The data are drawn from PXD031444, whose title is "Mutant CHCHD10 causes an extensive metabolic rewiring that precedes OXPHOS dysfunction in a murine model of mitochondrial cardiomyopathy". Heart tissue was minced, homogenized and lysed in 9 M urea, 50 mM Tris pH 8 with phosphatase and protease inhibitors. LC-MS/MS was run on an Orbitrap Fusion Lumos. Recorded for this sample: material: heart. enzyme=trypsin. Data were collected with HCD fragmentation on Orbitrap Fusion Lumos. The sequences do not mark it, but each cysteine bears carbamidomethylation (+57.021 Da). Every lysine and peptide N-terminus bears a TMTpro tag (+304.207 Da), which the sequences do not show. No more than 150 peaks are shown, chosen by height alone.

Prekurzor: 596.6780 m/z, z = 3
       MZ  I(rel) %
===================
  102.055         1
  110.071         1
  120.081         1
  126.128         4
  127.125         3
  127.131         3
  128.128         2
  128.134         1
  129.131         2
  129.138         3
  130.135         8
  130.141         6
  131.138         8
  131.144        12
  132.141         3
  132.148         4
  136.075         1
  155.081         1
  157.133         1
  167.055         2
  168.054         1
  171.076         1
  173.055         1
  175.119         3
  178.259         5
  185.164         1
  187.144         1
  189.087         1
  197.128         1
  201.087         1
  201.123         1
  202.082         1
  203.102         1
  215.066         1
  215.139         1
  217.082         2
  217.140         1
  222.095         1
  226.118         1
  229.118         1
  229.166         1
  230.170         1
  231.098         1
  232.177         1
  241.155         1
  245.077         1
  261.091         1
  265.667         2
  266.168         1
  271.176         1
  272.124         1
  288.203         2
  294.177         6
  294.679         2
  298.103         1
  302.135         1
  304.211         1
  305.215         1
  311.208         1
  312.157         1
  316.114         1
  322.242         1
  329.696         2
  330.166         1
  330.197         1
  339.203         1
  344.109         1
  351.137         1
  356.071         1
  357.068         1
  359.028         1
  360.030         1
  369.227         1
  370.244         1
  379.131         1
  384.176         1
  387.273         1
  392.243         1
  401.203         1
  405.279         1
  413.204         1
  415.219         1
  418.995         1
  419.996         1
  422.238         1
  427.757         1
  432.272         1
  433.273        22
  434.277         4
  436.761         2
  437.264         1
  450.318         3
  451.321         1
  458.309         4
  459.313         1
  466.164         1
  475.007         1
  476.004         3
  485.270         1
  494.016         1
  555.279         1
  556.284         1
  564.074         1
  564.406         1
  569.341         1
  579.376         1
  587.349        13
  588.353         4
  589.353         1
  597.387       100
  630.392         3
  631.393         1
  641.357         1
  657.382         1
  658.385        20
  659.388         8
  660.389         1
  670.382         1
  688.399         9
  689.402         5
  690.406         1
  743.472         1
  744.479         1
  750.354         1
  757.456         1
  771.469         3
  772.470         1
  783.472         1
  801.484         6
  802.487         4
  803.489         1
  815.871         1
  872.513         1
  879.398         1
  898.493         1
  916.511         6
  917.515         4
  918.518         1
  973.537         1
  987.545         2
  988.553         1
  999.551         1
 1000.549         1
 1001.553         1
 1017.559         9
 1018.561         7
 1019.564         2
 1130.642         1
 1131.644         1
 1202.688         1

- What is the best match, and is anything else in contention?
  1. QPGAITDLTEAVLR | 0.99

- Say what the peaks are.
  - 102.055: E immonium
- 126.128: reporter
- 127.125: reporter
- 127.131: reporter
- 128.128: reporter
- 128.134: reporter
- 129.131: reporter
- 129.138: reporter
- 130.135: reporter
- 130.141: reporter
- 131.138: reporter
- 131.144: reporter
- 132.141: reporter
- 132.148: reporter
- 155.081: int(PG)
- 175.119: y1
- 187.144: int(IT-CO)
- 189.087: int(TD-CO)
- 197.128: int(IT-H2O)
- 201.087: int(EA)
- 201.123: int(DL-CO)
- 203.102: int(TE-CO)
- 215.139: int(IT)
- 217.082: int(TD)
- 226.118: int(PGA)
- 229.118: int(DL)
- 231.098: int(TE)
- 271.176: y2-NH3
- 288.203: y2
- 294.177: y5++
- 294.679: y5++ M+1
- 302.135: int(TEA)
- 305.215: cleaved tag
- 312.157: int(ITD-H2O)
- 330.166: int(ITD)
- 339.203: int(PGAI)
- 370.244: y3-NH3
- 387.273: y3
- 392.243: y7-H2O++
- 401.203: int(AITD)
- 405.279: a1
- 415.219: int(LTEA)
- 433.273: b1
- 434.277: b1 M+1
- 458.309: y4
- 459.313: y4 M+1
- 555.279: int(PGAITD)
- 556.284: int(PGAITD) M+1
- 569.341: b3-H2O
- 587.349: b3
- 588.353: b3 M+1
- 589.353: b3 M+2
- 630.392: a4
- 631.393: a4 M+1
- 641.357: b4-NH3
- 658.385: b4
- 659.388: b4 M+1
- 660.389: b4 M+2
- 688.399: y6
- 689.402: y6 M+1
- 690.406: y6 M+2
- 743.472: a5
- 771.469: b5
- 772.470: b5 M+1
- 783.472: y7-H2O
- 801.484: y7
- 802.487: y7 M+1
- 803.489: y7 M+2
- 872.513: b6
- 898.493: y8-H2O
- 916.511: y8
- 917.515: y8 M+1
- 918.518: y8 M+2
- 987.545: b7
- 988.553: b7 M+1
- 999.551: y9-H2O
- 1000.549: y9-H2O M+1
- 1001.553: y9-H2O M+2
- 1017.559: y9
- 1018.561: y9 M+1
- 1019.564: y9 M+2
- 1130.642: y10
- 1131.644: y10 M+1

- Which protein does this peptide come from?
  Microtubule-associated protein (Map4, A0A0G2JFH2), residues 457 to 470.

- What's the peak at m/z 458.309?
  The ion y4 accounts for m/z 458.309: the last 4 residues (AVLR), charge 1+.